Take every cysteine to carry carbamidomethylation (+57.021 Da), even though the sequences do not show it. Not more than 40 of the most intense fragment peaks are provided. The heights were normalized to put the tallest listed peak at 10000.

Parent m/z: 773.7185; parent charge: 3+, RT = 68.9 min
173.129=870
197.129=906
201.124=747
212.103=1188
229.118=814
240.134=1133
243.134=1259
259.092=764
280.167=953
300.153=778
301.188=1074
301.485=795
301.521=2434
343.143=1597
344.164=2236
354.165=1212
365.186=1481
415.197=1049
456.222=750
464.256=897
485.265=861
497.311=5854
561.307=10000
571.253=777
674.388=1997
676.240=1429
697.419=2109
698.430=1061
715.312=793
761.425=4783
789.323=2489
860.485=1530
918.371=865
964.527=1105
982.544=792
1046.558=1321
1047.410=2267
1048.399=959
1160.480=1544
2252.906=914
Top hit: MSDPNMIEEIIDAVSIPVM(ox)AK, 99%
Elemental formula: C99H167N23O34S3; Monoisotopic mass: 2318.1208 Da; Precursor error: +5.5 ppm; Cleavages seen: 12 of 20; From protein: Pyridoxal 5'-phosphate synthase subunit PdxS (pdxS, A0ABY6I5F9); Location: 69-89; Measured neutral mass: 2318.134 Da
Peak annotations:
197.129,internal PV
201.124,y2-NH3
212.103,internal PN
229.118,internal ID
243.134,internal IE
259.092,internal EE
300.153,internal IDA
301.188,y3-CH4SO
343.143,internal PNM
344.164,internal PVM(ox)
365.186,y3
464.256,y4
497.311,y5-CH4SO
561.307,y5
674.388,y6
676.240,b6
761.425,y7
789.323,b7
860.485,y8
918.371,b8
1046.558,y10
1047.410,b9
1160.480,b10

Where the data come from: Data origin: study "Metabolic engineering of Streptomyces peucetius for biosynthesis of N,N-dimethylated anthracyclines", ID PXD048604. Source organism: Streptomyces peucetius subsp. caesius. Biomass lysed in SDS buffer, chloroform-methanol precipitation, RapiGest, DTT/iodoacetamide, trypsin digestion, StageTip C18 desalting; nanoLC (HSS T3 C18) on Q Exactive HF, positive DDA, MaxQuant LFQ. Digestion enzyme: trypsin. The instrument in this experiment was Q Exactive HF; ions were fragmented by HCD.